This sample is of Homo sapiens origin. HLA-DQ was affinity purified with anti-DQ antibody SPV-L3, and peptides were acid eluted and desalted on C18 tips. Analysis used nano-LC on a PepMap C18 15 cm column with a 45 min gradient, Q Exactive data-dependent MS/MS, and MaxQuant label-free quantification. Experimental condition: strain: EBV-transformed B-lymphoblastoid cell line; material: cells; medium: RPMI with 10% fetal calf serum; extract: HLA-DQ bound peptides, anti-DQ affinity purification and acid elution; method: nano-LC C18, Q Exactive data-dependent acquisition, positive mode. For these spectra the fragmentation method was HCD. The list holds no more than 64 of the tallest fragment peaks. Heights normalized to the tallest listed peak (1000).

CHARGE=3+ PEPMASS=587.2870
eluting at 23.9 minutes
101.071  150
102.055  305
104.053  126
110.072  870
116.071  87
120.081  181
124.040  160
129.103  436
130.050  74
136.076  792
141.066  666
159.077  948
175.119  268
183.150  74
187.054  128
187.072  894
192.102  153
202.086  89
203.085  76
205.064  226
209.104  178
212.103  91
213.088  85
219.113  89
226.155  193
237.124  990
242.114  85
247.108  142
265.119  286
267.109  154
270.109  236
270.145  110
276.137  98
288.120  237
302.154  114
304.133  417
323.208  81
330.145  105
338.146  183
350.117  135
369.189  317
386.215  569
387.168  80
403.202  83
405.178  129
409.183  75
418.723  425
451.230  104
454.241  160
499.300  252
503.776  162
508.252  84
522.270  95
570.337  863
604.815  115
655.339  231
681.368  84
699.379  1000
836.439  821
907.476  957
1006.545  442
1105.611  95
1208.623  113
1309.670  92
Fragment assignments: 175.119 = y1 +R, 386.215 = y3 +PN, 499.300 = y4 +L, 570.337 = y5 +A, 699.379 = y6 +E, 836.439 = y7 +H, 418.723 = y7++, 907.476 = y8 +A, 454.241 = y8++, 1006.545 = y9 +V, 503.776 = y9++, 1105.611 = y10 +V, 369.189 = y3-NH3, 681.368 = y6-H2O, 213.088 = b2-H2O, 102.055 = a1, 209.104 = int. AH, 212.103 = int. PN, 237.124 = int. TY-CO, 247.108 = int. TY-H2O, 265.119 = int. TY, 267.109 = int. HE, 338.146 = int. AHE, 409.183 = int. AHEA, 451.230 = int. HEAL, 110.072 = H immonium, 136.076 = Y immonium
Candidate: ETYTC[Carbamidomethyl]VVAHEALPNR (prob. 99%)
Precursor error: +1.8 ppm | Explained intensity: 59% | Backbone bonds with an ion: 9 of 14 | Protein: Immunoglobulin heavy constant mu (IGHM, P01871) | Protein positions: 409-423 | Neutral mass: 1758.839 Da | Order not shown by the fragments: E1-C5, P13-N14